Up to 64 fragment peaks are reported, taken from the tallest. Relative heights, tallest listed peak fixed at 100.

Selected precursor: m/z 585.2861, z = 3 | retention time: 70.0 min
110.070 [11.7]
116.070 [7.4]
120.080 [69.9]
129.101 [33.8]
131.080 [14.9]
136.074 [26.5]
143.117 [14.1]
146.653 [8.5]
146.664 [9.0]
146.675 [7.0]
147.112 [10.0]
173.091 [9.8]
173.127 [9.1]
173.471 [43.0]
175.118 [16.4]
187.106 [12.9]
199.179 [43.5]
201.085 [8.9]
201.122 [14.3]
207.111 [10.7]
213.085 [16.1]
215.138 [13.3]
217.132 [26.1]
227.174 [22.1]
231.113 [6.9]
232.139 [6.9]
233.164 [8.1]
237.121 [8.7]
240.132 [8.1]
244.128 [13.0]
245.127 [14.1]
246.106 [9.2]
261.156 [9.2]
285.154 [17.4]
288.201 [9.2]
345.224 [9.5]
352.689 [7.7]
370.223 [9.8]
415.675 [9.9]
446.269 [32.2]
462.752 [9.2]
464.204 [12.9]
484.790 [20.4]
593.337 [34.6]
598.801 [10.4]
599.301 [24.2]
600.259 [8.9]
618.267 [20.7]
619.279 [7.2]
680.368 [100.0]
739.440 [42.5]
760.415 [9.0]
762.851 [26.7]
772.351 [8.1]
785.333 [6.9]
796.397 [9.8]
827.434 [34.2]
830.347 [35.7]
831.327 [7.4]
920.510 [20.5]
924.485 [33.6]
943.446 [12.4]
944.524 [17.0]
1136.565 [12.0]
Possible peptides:
  [+57.0215]-TSDKEPDPFSFTIGR (0.60)
Neutral mass: 1752.836 Da
Peak labels:
y1: 175.118
y2: 232.139
y3: 345.224
y4: 446.269
y5: 593.337
y6: 680.368
y7: 827.434
y8: 924.485
y8++: 462.752
y10: 1136.565
b2: 246.106
b5: 618.267
b7: 830.347
b7++: 415.675
b8++: 464.204
b5-H2O: 600.259
a1: 131.080
internal PD: 213.085
internal TI: 215.138
internal PF-CO: 217.132
internal DK: 244.128
internal PF: 245.127
immonium F: 120.080

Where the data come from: This sample is of Labeo rohita origin. Recorded for this sample: material: intestine tissue; treatment: vehicle (PBS injection); time: 48 hours post infection. Proteolysis: trypsin. The instrument was Orbitrap Fusion, and the fragmentation method was HCD.